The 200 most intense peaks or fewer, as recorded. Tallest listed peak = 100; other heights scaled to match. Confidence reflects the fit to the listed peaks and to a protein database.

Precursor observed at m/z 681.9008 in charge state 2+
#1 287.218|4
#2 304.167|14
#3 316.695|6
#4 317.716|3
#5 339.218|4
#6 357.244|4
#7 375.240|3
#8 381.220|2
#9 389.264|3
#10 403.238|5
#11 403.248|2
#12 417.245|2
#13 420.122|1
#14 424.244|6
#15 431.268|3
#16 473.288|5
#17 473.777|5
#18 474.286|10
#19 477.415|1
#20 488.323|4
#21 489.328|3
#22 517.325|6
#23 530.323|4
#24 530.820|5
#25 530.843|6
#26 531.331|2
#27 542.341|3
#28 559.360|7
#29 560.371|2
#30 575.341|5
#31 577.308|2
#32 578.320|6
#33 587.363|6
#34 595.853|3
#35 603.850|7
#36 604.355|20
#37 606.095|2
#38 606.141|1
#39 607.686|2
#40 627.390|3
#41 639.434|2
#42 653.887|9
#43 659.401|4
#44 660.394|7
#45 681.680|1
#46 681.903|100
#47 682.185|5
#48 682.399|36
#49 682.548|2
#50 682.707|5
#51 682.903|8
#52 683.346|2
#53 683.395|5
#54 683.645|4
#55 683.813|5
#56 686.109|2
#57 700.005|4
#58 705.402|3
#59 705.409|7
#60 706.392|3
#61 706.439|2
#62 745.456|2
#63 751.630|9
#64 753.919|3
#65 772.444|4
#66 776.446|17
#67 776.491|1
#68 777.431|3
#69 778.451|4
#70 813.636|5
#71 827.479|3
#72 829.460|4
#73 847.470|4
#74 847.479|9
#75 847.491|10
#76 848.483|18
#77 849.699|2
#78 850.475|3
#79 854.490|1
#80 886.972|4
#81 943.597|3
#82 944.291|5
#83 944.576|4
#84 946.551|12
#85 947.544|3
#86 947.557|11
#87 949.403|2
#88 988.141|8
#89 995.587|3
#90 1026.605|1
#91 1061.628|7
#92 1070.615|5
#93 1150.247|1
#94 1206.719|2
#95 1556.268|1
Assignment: GVFIVAAKRTPFG
Confidence in the match: 99%
Calculated mass: 1361.7820 Da; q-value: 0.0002; From protein: 3-ketoacyl-CoA thiolase, mitochondrial (Acaa2, Q8BWT1); Protein positions: 6-18; Organism: Mus musculus; Precursor neutral mass: 1361.787 Da; Order taken from the database: G1-V2, R9-G13
Ions assigned:
681.903: precursor^2
682.399: precursor^2 13C
776.446: y7
304.167: b3
946.551: y9
947.557: y9 13C
847.479: y8
682.903: precursor^2 13C2
559.360: a6
603.850: y11^2
424.244: y8^2
587.363: b6
530.820: y10^2 13C
473.777: y9^2
530.323: y10^2
829.460: y8-H2O
431.268: internal FIVA
705.402: y6
577.308: y5
1206.719: y11
417.245: b4
1026.605: b10-NH3

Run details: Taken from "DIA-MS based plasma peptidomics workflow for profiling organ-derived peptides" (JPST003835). Species of origin: Mus musculus. Conditions of this sample: material: liver; extract: endogenous peptide extract. Enzyme field: none; sample not digested. Instrument: timsTOF HT.